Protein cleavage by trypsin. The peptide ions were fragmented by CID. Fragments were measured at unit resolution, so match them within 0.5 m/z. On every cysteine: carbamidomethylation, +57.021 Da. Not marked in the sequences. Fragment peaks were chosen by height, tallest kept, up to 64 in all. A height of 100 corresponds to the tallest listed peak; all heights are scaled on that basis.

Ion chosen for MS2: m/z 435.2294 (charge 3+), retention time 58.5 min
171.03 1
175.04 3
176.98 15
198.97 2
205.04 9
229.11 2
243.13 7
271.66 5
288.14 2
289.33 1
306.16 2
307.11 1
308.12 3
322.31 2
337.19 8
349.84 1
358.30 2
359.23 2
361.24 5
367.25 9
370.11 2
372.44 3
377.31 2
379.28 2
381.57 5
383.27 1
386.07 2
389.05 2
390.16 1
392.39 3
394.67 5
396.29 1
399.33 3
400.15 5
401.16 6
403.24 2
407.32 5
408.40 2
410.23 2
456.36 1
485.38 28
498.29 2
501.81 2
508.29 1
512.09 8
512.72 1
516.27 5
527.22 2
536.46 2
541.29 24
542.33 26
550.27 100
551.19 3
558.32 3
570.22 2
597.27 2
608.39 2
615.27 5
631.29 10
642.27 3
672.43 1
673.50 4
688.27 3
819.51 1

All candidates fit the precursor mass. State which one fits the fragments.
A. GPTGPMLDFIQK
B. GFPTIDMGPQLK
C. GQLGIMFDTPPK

Answer: B

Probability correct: 99%
Fragment assignments: 176.98: a2; 205.04: b2; 271.66: y5^2+; 337.19: y6^2+; 394.67: y7^2+; 401.16: b8-H2O^2+; 403.24: b4; 485.38: y4; 498.29: b5-H2O; 501.81: y9^2+; 516.27: b5; 541.29: y10-H2O^2+; 542.33: y5; 550.27: y10^2+; 631.29: b6; 673.50: y6